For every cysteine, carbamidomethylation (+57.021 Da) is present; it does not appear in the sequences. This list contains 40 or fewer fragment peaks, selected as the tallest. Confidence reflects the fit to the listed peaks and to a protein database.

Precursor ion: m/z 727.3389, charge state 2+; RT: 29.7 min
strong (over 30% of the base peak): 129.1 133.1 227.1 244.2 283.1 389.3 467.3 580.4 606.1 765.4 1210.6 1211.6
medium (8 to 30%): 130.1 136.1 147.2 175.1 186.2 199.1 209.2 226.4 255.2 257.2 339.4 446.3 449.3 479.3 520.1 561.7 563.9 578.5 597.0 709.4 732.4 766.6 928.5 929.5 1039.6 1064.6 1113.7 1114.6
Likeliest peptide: DQPGQYGNDFGKK
Estimated probability: 99%
Modified residues: none | Formula: C63H92N18O22 | Calculated monoisotopic mass: 1452.6634 Da | Mass error: -0.1 ppm | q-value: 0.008 | Precursor neutral mass: 1452.663 Da
Fragment annotation:
y1: 147.2
y4: 479.3
y7: 765.4
y8: 928.5
y10: 1113.7
y11: 1210.6
y11²⁺: 606.1
b2: 244.2
y1-H2O: 129.1
y2-H2O: 257.2
y9-NH3: 1039.6
y11-H2O²⁺: 597.0
b2-NH3: 227.1
Y immonium: 136.1
y7+i: 766.6
y10+i: 1114.6

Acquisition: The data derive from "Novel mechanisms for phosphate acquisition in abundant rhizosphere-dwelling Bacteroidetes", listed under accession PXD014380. Species sampled: Flavobacterium sp. 316. Sample details: strain: DSM2064 (UW101); treatment: phosphate replete; dose: 1.4 mM KH2PO4; medium: Minimal A medium with glucose. Protease: trypsin. What were the spectra measured on? Orbitrap Fusion ETD. The fragment scans are low resolution (about ±0.5 m/z).